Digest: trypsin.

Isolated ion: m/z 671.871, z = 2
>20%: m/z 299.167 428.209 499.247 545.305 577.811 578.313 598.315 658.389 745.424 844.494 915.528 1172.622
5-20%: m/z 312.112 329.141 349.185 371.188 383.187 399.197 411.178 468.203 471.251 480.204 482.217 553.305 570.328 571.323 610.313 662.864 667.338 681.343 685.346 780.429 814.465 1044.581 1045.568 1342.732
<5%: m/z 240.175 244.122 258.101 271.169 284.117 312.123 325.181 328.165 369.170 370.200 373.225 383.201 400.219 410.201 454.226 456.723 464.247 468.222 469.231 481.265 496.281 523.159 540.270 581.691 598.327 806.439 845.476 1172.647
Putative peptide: GIQEAVSIPVMAK, 99%
PTMs: none; Elemental formula: C59H103N15O18S; Theoretical neutral mass: 1341.7326 Da; Bonds covered: 8 of 12; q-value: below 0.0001; Precursor neutral mass: 1341.727 Da; Order taken from the database: G1-I2, P9-V10, M11-K13
Interpreted peaks:
ion	m/z
a3	271.169
b3	299.167
internal PVM	328.165
internal QEA	329.141
y3	349.185
internal IQE	371.188
b4-H2O	410.201
b4-NH3	411.178
b4	428.209
a5	471.251
b5-NH3	482.217
b5	499.247
y5	545.305
y11-H2O 2+	577.811
y11-H2O 2+ M+1	578.313
b6	598.315
y6	658.389
prec-H2O 2+	662.864
b7-H2O	667.338
b7	685.346
y7	745.424
b8-H2O	780.429
y8	844.494
y9	915.528
y10	1044.581
y11	1172.622
prec	1342.732